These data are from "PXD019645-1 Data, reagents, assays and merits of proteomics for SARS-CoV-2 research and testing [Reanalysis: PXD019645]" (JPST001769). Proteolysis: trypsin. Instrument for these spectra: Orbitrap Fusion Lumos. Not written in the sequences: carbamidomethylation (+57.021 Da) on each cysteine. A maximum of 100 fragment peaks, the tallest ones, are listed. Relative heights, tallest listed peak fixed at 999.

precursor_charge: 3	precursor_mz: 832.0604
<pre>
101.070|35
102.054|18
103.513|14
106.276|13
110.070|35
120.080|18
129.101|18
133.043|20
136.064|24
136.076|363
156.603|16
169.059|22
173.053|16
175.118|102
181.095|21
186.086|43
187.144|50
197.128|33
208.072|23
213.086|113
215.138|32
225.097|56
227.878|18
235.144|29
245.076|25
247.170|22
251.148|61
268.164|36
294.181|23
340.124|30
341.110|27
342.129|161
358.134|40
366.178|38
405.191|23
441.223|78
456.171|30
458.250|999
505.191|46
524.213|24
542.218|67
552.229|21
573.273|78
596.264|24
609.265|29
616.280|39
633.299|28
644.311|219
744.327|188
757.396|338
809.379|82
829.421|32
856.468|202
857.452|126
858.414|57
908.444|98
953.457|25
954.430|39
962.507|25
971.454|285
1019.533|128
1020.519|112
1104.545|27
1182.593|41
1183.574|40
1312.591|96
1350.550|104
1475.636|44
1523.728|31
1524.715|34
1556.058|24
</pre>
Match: LHDSYQLNPDEYYVLADPWR [confident, 99%]
PTMs: none
Elemental formula: C115H160N28O35
Monoisotopic mass: 2493.1601 Da
Precursor mass error: -0.3 ppm
Observed mass: 2493.159 Da
Residues the ladder does not order: L1-H2, S4-Y5, L7-N8, P9-E11, P18-W19
Annotation: 458.250 (y3) | 136.076 (imm(Y)) | 757.396 (y6) | 971.454 (b8) | 644.311 (y5) | 856.468 (y7) | 744.327 (b6) | 342.129 (int. PDE) | 1019.533 (y8) | 213.086 (int. PD) | 175.118 (y1) | 1312.591 (b11) | 573.273 (y4) | 441.223 (y3-NH3) | 251.148 (b2) | 505.191 (int. PDEY) | 1475.636 (b12) | 1182.593 (y9) | 954.430 (b8-NH3) | 616.280 (b5) | 366.178 (b3) | 101.070 (imm(Q)) | 110.070 (imm(H)) | 1523.728 (y12) | 456.171 (int. EYY) | 340.124 (int. HDS) | 245.076 (int. DE) | 953.457 (b8-H2O) | 102.054 (imm(E))